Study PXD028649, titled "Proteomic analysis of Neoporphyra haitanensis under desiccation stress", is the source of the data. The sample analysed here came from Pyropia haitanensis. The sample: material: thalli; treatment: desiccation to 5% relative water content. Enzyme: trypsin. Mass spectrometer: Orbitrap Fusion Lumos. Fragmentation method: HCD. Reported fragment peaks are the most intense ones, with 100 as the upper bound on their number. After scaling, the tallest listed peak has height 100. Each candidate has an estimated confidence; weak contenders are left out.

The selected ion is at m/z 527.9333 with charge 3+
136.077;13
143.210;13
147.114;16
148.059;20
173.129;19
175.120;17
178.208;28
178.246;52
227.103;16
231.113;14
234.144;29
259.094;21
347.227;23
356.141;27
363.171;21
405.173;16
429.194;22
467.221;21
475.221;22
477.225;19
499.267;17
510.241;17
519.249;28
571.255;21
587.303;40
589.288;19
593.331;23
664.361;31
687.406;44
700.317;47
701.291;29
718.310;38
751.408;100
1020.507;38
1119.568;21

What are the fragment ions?
147.11 -> y1, 234.14 -> y2, 347.23 -> y3, 363.17 -> b3, 571.26 -> b5-H2O, 593.33 -> y5, 664.36 -> y6, 687.41 -> y7-CH4SO, 701.29 -> b6-NH3, 718.31 -> b6, 751.41 -> y7

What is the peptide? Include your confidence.
QFSPEEISAM[Oxidation]VLSK 99%

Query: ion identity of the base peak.
Peak at m/z 751.408, assigned y7: the last 7 residues (SAMVLSK), charge 1+.

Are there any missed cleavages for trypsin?
Missed cleavages: none.

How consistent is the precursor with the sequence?
Theoretical m/z 527.9325; mass error +1.6 ppm.